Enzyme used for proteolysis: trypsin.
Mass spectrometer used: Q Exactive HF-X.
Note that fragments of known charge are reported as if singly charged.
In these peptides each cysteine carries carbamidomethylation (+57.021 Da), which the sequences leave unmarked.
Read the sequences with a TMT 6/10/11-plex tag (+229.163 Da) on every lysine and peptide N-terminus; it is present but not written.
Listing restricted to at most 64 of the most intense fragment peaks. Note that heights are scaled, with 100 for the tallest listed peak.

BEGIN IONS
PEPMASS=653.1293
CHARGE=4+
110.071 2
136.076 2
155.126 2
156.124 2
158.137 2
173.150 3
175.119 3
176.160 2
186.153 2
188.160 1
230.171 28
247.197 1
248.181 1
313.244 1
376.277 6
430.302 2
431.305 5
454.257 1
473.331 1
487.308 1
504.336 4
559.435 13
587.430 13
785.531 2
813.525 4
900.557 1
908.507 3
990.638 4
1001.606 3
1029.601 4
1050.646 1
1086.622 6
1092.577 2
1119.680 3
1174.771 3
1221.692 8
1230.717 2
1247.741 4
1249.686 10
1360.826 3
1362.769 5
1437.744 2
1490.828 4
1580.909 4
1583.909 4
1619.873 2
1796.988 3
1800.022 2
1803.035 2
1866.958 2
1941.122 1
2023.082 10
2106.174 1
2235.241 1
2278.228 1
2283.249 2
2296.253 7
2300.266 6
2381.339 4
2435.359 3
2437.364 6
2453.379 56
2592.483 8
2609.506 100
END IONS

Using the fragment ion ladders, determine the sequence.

Precursor: m/z 653.1293; charge: 4+; neutral mass: 2608.488 Da.

y series, read from the C-terminus, beginning at water plus a proton (19.018):
y1 376.277: +357.259 = K(+229.16)
y2 504.336: +128.059 = Q
y4 990.638: +486.302 = a gap, perhaps E + K(+229.16)
y5 1119.680: +129.042 = E
y6 1247.741: +128.061 = Q
y7 1360.826: +113.085 = L/I
y9 1580.909: +220.083 = a gap, perhaps G + Y
y11 1796.988: +216.079 = a gap, perhaps D + T, or E + S
y13 2023.082: +226.094 = a gap, perhaps E + P
From the final y ion to the whole peptide (MH+): 586.41 = K(+229.16) with the terminal +229.16

b ions read from the N-terminal end; the starting point is a proton (1.007):
b1 587.430: +586.423 = K(+229.16) with the terminal +229.16
b3 813.525: +226.095 = a gap, perhaps E + P
b4 900.557: +87.032 = S
b5 1029.601: +129.044 = E
b6 1086.622: +57.021 = G
b7 1249.686: +163.064 = Y
b8 1362.769: +113.083 = L/I
b9 1490.828: +128.059 = Q
b10 1619.873: +129.045 = E
b12 2106.174: +486.301 = a gap, perhaps E + K(+229.16)
Spacing between the final b ion and MH+ minus water: 485.31 = a gap, perhaps K(+229.16) + Q

Reading, N- to C-terminus: K[gap 226.095]SEGYLQE[gap 486.301]QK (unresolved stretches are given as masses). I and L are not distinguished.

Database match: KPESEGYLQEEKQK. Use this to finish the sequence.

226.095 Da is PE, whose residues add up to 226.095.
486.301 Da is EK[+229.1629], whose residues add up to 486.300.
The whole peptide comes to 2608.488 Da, against 2608.488 measured.

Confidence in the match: almost certain, 99%
Annotated peaks:
y1: 376.28
y2: 504.34
y3²⁺: 431.31
y4: 990.64
y5: 1119.68
y6: 1247.74
y7: 1360.83
y9: 1580.91
y11: 1796.99
y13: 2023.08
b1: 587.43
b3: 813.53
b4: 900.56
b5: 1029.60
b6: 1086.62
b7: 1249.69
b8: 1362.77
b9: 1490.83
b10: 1619.87
b12: 2106.17
y2-NH3: 487.31
y6-NH3: 1230.72
a1: 559.44
a3: 785.53
a5: 1001.61
a7: 1221.69
prec: 2609.51
Imm-Y: 136.08
whole tag: 230.17